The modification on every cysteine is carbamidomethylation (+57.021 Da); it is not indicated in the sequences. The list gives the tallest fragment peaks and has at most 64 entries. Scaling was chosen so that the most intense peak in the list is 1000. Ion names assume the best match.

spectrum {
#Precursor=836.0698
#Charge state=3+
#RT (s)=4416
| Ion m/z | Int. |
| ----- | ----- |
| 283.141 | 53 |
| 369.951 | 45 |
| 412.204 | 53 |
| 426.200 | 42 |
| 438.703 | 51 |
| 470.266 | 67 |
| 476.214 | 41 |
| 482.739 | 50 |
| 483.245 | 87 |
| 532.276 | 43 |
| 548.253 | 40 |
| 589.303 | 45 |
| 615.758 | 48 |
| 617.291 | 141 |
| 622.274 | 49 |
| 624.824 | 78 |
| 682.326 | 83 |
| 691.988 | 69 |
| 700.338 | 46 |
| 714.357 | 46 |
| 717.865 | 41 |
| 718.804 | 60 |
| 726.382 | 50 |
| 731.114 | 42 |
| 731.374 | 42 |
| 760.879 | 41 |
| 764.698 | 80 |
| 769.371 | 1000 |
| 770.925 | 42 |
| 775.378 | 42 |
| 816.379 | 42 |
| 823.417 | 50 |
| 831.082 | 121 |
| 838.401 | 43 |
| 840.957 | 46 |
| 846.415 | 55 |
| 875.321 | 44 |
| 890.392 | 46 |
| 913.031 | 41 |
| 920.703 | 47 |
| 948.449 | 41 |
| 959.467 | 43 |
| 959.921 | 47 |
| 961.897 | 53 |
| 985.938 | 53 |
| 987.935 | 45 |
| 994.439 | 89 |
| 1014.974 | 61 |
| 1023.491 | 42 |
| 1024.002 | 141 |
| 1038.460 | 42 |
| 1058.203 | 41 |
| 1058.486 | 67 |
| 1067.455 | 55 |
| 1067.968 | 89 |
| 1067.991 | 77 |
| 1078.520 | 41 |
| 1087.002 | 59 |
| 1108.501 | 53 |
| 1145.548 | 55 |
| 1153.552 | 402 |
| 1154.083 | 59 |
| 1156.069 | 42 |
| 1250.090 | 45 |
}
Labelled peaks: 1058.486: y8, 622.274: y10^2 +NA, 959.467: y16^2, 1023.491: y17^2 +Q, 1153.552: y19^2 +PY, 769.371: y19^3, 589.303: b5, 1014.974: y17-NH3^2
Sequence: SIPYQDLPHLVNADGQYLFCR (about even, 45%)
Precursor neutral mass: 2505.188 Da

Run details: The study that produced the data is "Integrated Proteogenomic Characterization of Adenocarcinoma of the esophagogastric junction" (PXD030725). The sample was taken from Homo sapiens. Conditions of this sample: material: esophagogastric junction tissue. The digestion used trypsin. Data acquired on autoflex.